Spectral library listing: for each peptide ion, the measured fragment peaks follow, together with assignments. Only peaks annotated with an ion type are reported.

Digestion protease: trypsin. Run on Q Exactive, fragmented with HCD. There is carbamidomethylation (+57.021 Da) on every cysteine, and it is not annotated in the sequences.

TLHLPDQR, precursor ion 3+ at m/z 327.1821
70.066	68	imm(P)
74.061	41	a1+
84.045	35	imm(Q-NH3)
86.097	100	imm(L/I)
101.071	19	imm(Q)
110.072	23	imm(H)
112.087	4	imm(R-NH3)
158.092	4	y1-NH3+
175.119	20	y1+
187.144	12	a2+
197.128	12	b2-H2O+
215.139	5	b2+
223.156	8	internal LH-CO
251.150	27	internal LH
258.132	12	y4++
286.150	7	y2-NH3+
303.177	39	y2+
334.186	7	b3-H2O+
352.197	17	b3+
364.235	9	internal LHL
383.203	7	y6++
418.204	8	y3+
439.745	4	y7++
515.256	20	y4+
Chance of being right: 99%

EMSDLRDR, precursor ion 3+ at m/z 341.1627
84.045	39	imm(E-H2O)
86.097	78	imm(L/I)
102.055	11	a1+
104.053	10	imm(M)
112.087	6	imm(R-NH3)
158.093	5	y1-NH3+
175.119	53	y1+
243.079	5	b2-H2O+
280.169	100	y4++
337.682	11	y5++
372.193	7	y6-H2O++
381.198	78	y6++
446.717	11	y7++
Chance of being right: 99%

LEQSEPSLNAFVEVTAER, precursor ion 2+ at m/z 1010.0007
175.119	8	y1+
198.087	5	internal QS-H2O
215.139	5	a2+
216.098	5	internal QS
240.097	3	internal EQ-H2O
243.133	12	b2+
258.108	5	internal EQ
327.129	9	internal EQS-H2O
345.140	6	internal EQS
371.192	16	b3+
375.199	4	y3+
440.213	7	b4-H2O+
441.198	7	b4-NH3+
458.223	7	b4+
476.245	11	y4+
559.270	3	a5+
569.254	13	b5-H2O+
575.317	7	y5+
587.264	10	b5+
704.358	11	y6+
716.874	10	y13++
803.426	8	y7+
879.934	4	y16-H2O++
880.435	5	y16-NH3++
950.488	13	y8+
1021.531	8	y9+
1118.540	6	y10-NH3+
1135.573	14	y10+
1248.661	4	y11+
1335.687	5	y12+
1415.723	4	y13-NH3+
1432.741	100	y13+
1561.787	6	y14+
1648.819	10	y15+
Chance of being right: 99%

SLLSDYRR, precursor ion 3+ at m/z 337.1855
86.097	100	imm(L/I)
112.087	4	imm(R-NH3)
136.076	9	imm(Y)
173.128	80	a2+
175.119	14	y1+
201.123	13	b2+
247.645	36	y3++
348.675	14	y5++
396.211	5	y6-H2O++
405.216	67	y6++
461.758	6	y7++
679.315	4	y5-NH3+
Chance of being right: 99%

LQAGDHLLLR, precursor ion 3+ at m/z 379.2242
84.045	9	imm(Q-NH3)
86.097	100	imm(L/I)
101.071	14	imm(Q)
110.071	3	imm(H)
158.093	2	y1-NH3+
175.119	14	y1+
242.150	2	b2+
288.203	7	y2+
383.732	3	y6++
412.242	11	y7++
766.453	4	y6+
823.475	6	y7+
Chance of being right: 95%